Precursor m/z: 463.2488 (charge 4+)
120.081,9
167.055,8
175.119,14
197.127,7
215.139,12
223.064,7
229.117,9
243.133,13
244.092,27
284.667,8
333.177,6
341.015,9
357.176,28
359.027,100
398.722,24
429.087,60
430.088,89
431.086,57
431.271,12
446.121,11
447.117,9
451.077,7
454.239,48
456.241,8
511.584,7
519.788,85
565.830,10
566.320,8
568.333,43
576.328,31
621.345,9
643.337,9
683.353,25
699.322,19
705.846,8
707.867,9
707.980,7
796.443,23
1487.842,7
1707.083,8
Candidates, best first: {"IDQVN(deam)QLLELDHQKR": "low, 50%", "IDQVNQ(deam)LLELDHQKR": "low, 45%"}
Protein: COP9 signalosome complex subunit 2 (COPS2, P61201); Precursor neutral mass: 1848.966 Da
Peak labels (best match): 175.119 -> y1 | 215.139 -> int(LE-28) | 229.117 -> b2 | 243.133 -> int(LE) | 244.092 -> int(DQ) | 284.667 -> y4^2 | 333.177 -> y5-18^2 | 357.176 -> b3 | 398.722 -> y6^2 | 431.271 -> y3 | 454.239 -> y7-18^2 | 456.241 -> b4 | 519.788 -> y8^2 | 568.333 -> y4 | 576.328 -> y9^2 | 683.353 -> y5 | 699.322 -> b6 | 796.443 -> y6

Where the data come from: The sample was sourced from Homo sapiens. The protease used was trypsin. Peptides were fragmented with HCD.